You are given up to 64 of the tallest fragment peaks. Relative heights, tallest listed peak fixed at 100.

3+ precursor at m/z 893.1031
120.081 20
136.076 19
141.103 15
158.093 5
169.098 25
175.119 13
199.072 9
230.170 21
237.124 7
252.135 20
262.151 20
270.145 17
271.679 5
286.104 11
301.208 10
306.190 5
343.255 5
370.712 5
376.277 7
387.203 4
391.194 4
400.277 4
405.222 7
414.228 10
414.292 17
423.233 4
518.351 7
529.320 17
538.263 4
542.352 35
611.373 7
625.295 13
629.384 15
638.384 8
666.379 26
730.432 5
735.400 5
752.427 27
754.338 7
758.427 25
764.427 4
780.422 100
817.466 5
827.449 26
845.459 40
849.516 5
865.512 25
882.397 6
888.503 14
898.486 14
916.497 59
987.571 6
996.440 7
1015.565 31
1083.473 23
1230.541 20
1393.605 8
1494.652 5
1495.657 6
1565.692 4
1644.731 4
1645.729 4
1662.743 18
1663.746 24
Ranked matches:
1. (+229.16)-ALQSESAVPATYFSNQESFESR (0.99)
Mods: a TMT 6/10/11-plex tag on the N-terminus; Monoisotopic mass: 2676.2870 Da; Observed mass: 2676.287 Da
Assignments:
120.081: imm. F
136.076: imm. Y
141.103: internal-PA-CO
158.093: y1-NH3
169.098: internal-PA
175.119: y1
230.170: whole tag
252.135: internal-PAT-H2O
262.151: y2
270.145: internal-PAT
301.208: b1
391.194: y3
414.292: b2
538.263: y4
542.352: b3
611.373: b4-H2O
625.295: y5
629.384: b4
730.432: a5
754.338: y6
758.427: b5
817.466: a6
827.449: b6-H2O
845.459: b6
882.397: y7
888.503: a7
898.486: b7-H2O
916.497: b7
987.571: a8
996.440: y8
1015.565: b8
1083.473: y9
1230.541: y10
1393.605: y11
1494.652: y12
1495.657: y12 isotope
1565.692: y13
1644.731: y14-H2O
1645.729: y14-NH3
1662.743: y14
1663.746: y14 isotope

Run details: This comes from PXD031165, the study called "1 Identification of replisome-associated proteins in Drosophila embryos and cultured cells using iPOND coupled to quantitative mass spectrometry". This sample is of Drosophila melanogaster origin. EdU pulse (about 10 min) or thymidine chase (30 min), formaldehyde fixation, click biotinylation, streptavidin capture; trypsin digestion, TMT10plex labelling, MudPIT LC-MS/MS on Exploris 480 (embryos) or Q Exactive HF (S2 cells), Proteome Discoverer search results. Recorded for this sample: extract: iPOND streptavidin pull-down of EdU-labelled nascent chromatin; multiplexed conditions: EdU pulse and thymidine chase replicates. Protease used: trypsin. For these spectra the fragmentation method was HCD.